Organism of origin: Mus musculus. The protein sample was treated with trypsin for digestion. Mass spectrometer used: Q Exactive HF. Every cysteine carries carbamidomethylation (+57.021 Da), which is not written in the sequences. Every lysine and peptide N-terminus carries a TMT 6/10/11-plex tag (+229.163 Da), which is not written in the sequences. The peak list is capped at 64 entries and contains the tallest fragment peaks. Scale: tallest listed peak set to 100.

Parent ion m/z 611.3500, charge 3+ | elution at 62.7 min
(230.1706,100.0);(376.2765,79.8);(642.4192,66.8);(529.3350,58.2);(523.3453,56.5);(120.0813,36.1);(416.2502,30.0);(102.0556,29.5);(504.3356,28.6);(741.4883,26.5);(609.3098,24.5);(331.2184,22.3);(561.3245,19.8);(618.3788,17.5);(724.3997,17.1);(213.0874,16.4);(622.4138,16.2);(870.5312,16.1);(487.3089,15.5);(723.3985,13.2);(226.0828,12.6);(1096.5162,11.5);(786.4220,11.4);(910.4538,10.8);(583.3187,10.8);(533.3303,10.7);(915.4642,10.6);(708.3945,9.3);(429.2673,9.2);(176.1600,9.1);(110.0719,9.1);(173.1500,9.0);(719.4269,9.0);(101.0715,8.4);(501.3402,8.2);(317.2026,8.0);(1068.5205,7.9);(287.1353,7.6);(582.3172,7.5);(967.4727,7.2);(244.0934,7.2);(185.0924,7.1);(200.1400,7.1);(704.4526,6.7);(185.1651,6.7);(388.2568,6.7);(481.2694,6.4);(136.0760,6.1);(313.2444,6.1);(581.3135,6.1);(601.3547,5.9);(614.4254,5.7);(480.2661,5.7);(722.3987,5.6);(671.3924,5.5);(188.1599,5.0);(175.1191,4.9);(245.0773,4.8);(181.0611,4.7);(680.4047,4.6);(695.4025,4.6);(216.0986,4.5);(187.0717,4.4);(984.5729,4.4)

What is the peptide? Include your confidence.
WLLVENETNQK, probability 99%

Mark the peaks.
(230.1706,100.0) whole tag;(376.2765,79.8) y1;(642.4192,66.8) b3;(529.3350,58.2) b2;(523.3453,56.5) ?;(120.0813,36.1) ?;(416.2502,30.0) b1;(102.0556,29.5) Imm-E;(504.3356,28.6) y2;(741.4883,26.5) b4;(609.3098,24.5) ?;(331.2184,22.3) ?;(561.3245,19.8) ?;(618.3788,17.5) y3;(724.3997,17.1) ?;(213.0874,16.4) ?;(622.4138,16.2) ?;(870.5312,16.1) b5;(487.3089,15.5) y2-NH3;(723.3985,13.2) ?;(226.0828,12.6) ?;(1096.5162,11.5) ?;(786.4220,11.4) ?;(910.4538,10.8) ?;(583.3187,10.8) ?;(533.3303,10.7) ?;(915.4642,10.6) ?;(708.3945,9.3) ?;(429.2673,9.2) ?;(176.1600,9.1) ?;(110.0719,9.1) ?;(173.1500,9.0) ?;(719.4269,9.0) y4;(101.0715,8.4) Imm-Q;(501.3402,8.2) a2;(317.2026,8.0) ?;(1068.5205,7.9) ?;(287.1353,7.6) ?;(582.3172,7.5) ?;(967.4727,7.2) ?;(244.0934,7.2) ?;(185.0924,7.1) ?;(200.1400,7.1) ?;(704.4526,6.7) ?;(185.1651,6.7) ?;(388.2568,6.7) a1;(481.2694,6.4) ?;(136.0760,6.1) ?;(313.2444,6.1) ?;(581.3135,6.1) ?;(601.3547,5.9) y3-NH3;(614.4254,5.7) a3;(480.2661,5.7) ?;(722.3987,5.6) ?;(671.3924,5.5) ?;(188.1599,5.0) ?;(175.1191,4.9) ?;(245.0773,4.8) ?;(181.0611,4.7) ?;(680.4047,4.6) ?;(695.4025,4.6) ?;(216.0986,4.5) ?;(187.0717,4.4) ?;(984.5729,4.4) b6

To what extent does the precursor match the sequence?
The m/z calculates to 611.3488, so the error is +2.0 ppm.